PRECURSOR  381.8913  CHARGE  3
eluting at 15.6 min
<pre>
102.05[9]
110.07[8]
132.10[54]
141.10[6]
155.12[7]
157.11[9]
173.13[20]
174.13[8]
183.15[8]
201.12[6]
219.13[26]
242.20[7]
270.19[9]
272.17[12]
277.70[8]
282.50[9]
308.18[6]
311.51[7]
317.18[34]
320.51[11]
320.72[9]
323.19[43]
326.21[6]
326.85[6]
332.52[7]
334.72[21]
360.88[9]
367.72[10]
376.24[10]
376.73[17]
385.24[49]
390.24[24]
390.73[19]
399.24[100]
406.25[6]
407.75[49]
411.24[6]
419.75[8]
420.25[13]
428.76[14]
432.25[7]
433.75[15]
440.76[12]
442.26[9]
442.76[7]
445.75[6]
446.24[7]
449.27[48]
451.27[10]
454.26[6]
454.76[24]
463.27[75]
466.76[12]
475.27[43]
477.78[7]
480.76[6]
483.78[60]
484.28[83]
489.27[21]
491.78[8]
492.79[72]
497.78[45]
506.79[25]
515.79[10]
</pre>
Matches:
  RIKRNEQSL [confident, 99%]
Mods: none
Molecular formula: C47H86N18O15
Calculated monoisotopic mass: 1142.6520 Da
Explained intensity: 35%
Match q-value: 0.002
Order not fixed by the main ion series: R1-I2, K3-R4
Peak identities:
<pre>
102.05[9] = imm. E
110.07[8] = unassigned
132.10[54] = y1
141.10[6] = unassigned
155.12[7] = unassigned
157.11[9] = unassigned
173.13[20] = unassigned
174.13[8] = unassigned
183.15[8] = unassigned
201.12[6] = y2-H2O
219.13[26] = y2
242.20[7] = a2
270.19[9] = b2
272.17[12] = unassigned
277.70[8] = b4++
282.50[9] = unassigned
308.18[6] = unassigned
311.51[7] = unassigned
317.18[34] = unassigned
320.51[11] = unassigned
320.72[9] = unassigned
323.19[43] = unassigned
326.21[6] = b5-NH3++
326.85[6] = unassigned
332.52[7] = unassigned
334.72[21] = b5++
360.88[9] = unassigned
367.72[10] = unassigned
376.24[10] = unassigned
376.73[17] = unassigned
385.24[49] = unassigned
390.24[24] = b6-H2O++
390.73[19] = b6-NH3++
399.24[100] = b6++
406.25[6] = unassigned
407.75[49] = unassigned
411.24[6] = unassigned
419.75[8] = unassigned
420.25[13] = unassigned
428.76[14] = unassigned
432.25[7] = unassigned
433.75[15] = unassigned
440.76[12] = unassigned
442.26[9] = unassigned
442.76[7] = unassigned
445.75[6] = unassigned
446.24[7] = unassigned
449.27[48] = unassigned
451.27[10] = unassigned
454.26[6] = b7-H2O++
454.76[24] = b7-NH3++
463.27[75] = b7++
466.76[12] = unassigned
475.27[43] = unassigned
477.78[7] = unassigned
480.76[6] = unassigned
483.78[60] = unassigned
484.28[83] = unassigned
489.27[21] = unassigned
491.78[8] = unassigned
492.79[72] = unassigned
497.78[45] = b8-H2O++
506.79[25] = b8++
515.79[10] = unassigned
</pre>

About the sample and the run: Sample from Homo sapiens. Conditions of this sample: clinical group: metastatic ovarian cancer; extract: HLA class I immunopeptidome. Which protease was used? None; the peptides were measured undigested. Setup: Orbitrap Eclipse, HCD.